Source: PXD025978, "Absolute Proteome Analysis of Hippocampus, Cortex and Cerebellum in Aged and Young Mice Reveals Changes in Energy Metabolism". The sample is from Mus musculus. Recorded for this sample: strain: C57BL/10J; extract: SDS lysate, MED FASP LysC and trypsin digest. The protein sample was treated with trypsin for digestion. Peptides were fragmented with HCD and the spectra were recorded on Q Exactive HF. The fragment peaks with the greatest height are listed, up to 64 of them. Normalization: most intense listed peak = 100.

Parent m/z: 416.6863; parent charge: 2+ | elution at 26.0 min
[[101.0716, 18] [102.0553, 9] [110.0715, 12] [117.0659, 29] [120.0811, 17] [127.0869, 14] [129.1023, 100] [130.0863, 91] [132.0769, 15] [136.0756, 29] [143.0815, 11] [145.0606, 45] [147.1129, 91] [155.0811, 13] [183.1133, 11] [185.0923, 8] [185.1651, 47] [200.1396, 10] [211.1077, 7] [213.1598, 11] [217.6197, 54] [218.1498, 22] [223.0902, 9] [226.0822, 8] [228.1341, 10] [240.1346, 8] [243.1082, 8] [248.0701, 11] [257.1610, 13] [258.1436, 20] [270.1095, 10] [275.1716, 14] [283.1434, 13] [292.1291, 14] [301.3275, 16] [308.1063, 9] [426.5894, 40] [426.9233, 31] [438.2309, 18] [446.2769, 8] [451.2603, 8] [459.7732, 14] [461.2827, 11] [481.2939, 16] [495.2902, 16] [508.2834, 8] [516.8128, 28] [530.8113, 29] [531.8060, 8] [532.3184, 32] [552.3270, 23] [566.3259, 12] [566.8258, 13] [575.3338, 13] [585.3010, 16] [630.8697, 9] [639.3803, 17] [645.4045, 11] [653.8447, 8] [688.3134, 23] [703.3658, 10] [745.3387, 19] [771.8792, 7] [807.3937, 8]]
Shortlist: {"SGCFYQK": "very high"}
Theoretical neutral mass: 831.3585 Da | Precursor mass error: -0.6 ppm | Bond coverage: 6 of 6 | Taxon: Mus musculus | Precursor neutral mass: 831.358 Da
Annotation:
101.0716 → immonium Q
117.0659 → a(2)
120.0811 → immonium F
129.1023 → y(1)-H2O
130.0863 → y(1)-NH3
136.0756 → immonium Y
145.0606 → b(2)
147.1129 → y(1)
248.0701 → b(3)
257.1610 → y(2)-H2O
258.1436 → y(2)-NH3
275.1716 → y(2)
308.1063 → GCF internal
438.2309 → y(3)
585.3010 → y(4)
688.3134 → y(5)
745.3387 → y(6)